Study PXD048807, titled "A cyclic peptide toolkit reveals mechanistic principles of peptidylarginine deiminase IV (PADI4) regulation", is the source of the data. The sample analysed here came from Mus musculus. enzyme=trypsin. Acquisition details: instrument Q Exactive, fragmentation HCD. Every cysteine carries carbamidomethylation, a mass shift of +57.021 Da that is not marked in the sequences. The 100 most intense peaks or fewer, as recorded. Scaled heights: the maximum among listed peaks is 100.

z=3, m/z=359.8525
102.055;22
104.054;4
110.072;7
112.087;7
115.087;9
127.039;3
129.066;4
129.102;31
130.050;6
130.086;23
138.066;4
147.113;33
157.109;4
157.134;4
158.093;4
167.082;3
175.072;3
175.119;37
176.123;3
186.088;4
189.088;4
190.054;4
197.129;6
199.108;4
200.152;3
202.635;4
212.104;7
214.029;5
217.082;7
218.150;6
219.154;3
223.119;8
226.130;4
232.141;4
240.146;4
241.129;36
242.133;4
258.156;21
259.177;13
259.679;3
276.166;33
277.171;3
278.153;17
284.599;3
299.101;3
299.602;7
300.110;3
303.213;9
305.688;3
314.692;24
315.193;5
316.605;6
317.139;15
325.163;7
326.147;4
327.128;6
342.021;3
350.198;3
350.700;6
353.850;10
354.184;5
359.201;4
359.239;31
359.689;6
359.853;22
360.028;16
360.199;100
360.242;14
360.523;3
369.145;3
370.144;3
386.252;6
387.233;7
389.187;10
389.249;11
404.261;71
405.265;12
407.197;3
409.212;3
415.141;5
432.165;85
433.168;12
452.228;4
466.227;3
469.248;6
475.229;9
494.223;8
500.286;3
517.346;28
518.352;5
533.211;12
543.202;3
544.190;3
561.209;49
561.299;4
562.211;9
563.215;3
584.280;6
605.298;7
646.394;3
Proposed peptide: RCDELTRK - 0.99
Molecular formula: C42H76N16O15S | Monoisotopic mass: 1076.5397 Da | Error: -3.7 ppm | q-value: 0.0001 | Observed mass: 1076.536 Da
Peaks accounted for:
432.165,b3
404.261,y3
561.209,b4
147.113,y1
129.102,y1-H2O
517.346,y4
314.692,y5-H2O²⁺
130.086,y1-NH3
359.853,p³⁺
102.055,imm E
258.156,int(TR)
317.139,b2
259.177,y4²⁺
533.211,a4
405.265,y3+i
433.168,b3+i
353.850,p-H2O³⁺
562.211,b4+i
303.213,y2
112.087,imm R-NH3
387.233,y3-NH3
386.252,y3-H2O
518.352,y4+i
315.193,y5-H2O²⁺+i
415.141,b3-NH3
354.184,p-H2O³⁺+i
202.635,y3²⁺
240.146,int(TR-H2O)
300.110,b2-NH3
500.286,int(ELTR)
466.227,b7²⁺
563.215,b4+2i
543.202,b4-H2O
646.394,y5
259.679,y4²⁺+i